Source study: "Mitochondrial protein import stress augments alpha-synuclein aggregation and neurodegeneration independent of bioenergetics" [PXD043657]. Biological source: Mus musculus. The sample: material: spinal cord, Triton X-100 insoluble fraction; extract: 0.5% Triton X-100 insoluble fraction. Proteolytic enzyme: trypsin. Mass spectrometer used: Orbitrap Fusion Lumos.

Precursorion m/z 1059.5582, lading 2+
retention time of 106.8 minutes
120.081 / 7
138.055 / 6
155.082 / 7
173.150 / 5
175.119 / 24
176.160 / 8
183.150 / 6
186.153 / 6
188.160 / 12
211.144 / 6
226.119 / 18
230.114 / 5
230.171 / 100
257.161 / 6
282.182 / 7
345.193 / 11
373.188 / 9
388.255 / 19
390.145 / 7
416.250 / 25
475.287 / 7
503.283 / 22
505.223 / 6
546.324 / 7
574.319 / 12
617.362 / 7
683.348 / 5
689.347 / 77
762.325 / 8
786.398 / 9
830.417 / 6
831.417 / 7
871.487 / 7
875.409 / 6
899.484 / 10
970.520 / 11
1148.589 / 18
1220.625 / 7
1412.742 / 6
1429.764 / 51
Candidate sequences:
#1 (tmt)-WSADPLAPGAFC(cam)TQIVR (prob. 0.99)
Molecular formula: C93[13C]4H149N24[15N]O26S
Calculated monoisotopic mass: 2117.0931 Da
Precursor error: +4.1 ppm
Taxon: Mus musculus
Assignments: imm. F (120.081) | PG internal (155.082) | y1 (175.119) | PL-CO internal (183.150) | PL internal (211.144) | APG internal (226.119) | TQ internal (230.114) | whole tag (230.171) | y2-NH3 (257.161) | PLA internal (282.182) | PGAF internal (373.188) | a1 (388.255) | C(cam)TQ internal (390.145) | b1 (416.250) | a2 (475.287) | b2 (503.283) | a3 (546.324) | b3 (574.319) | b4 (689.347) | b5 (786.398) | a6 (871.487) | b6 (899.484) | b7 (970.520) | y10 (1148.589) | y13-NH3 (1412.742) | y13 (1429.764)